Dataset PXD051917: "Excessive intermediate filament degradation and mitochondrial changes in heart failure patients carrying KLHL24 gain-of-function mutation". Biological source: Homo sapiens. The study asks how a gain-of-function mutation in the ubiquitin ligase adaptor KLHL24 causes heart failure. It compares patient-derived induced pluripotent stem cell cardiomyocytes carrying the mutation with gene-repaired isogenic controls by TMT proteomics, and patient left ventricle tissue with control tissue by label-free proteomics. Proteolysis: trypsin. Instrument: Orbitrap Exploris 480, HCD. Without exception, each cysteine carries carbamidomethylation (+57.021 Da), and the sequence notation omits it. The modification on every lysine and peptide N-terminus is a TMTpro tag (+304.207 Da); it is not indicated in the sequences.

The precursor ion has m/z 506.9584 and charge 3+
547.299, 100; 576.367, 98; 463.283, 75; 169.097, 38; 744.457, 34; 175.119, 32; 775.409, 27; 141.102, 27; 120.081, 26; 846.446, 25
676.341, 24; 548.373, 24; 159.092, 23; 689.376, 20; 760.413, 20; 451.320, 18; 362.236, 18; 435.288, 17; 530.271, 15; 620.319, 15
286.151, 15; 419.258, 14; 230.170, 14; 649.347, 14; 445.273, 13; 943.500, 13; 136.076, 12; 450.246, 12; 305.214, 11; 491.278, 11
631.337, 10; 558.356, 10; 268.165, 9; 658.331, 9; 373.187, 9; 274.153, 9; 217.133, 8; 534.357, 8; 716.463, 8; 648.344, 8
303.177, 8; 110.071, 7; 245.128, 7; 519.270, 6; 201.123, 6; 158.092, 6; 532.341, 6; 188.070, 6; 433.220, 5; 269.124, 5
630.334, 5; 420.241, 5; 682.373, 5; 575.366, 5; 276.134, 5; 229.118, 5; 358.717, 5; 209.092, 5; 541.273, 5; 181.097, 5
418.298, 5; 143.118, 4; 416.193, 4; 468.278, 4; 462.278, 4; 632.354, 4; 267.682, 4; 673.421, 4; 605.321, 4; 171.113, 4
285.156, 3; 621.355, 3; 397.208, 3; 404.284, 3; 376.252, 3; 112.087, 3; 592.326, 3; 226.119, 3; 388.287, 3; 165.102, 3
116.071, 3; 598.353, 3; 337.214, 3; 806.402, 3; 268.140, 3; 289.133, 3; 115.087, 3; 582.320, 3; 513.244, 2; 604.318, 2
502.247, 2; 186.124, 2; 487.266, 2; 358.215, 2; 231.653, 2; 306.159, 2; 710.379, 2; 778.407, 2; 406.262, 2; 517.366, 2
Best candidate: GTLPAVEPFQR, 0.99
Modified residues: only the fixed ones
Molecular formula: C63[13C]7H112N16[15N]2O19
Calculated mass: 1517.8527 Da
Mass error: +0.5 ppm
Share of listed intensity explained: 68%
Neutral mass: 1517.853 Da
Residues the ladder does not order: none
Fragment matches: 112.09 imm. R-NH3, 120.08 imm. F, 141.10 int. PA-CO, 143.12 int. AV-CO, 158.09 y1-NH3, 169.10 int. PA, 171.11 int. AV, 175.12 y1, 201.12 int. VE-CO, 217.13 int. PF-CO, 229.12 int. VE, 245.13 int. PF, 268.17 int. PAV, 274.15 y4++, 276.13 int. FQ, 286.15 y2-NH3, 303.18 y2, 305.21 whole tag, 362.24 b1, 373.19 int. PFQ, 397.21 int. PAVE, 433.22 y3-NH3, 435.29 a2, 445.27 b2-H2O, 450.25 y3, 463.28 b2, 530.27 y4-NH3, 547.30 y4, 548.37 a3, 558.36 b3-H2O, 576.37 b3, 658.33 y5-H2O, 673.42 b4, 676.34 y5, 716.46 a5, 744.46 b5, 775.41 y6, 846.45 y7, 943.50 y8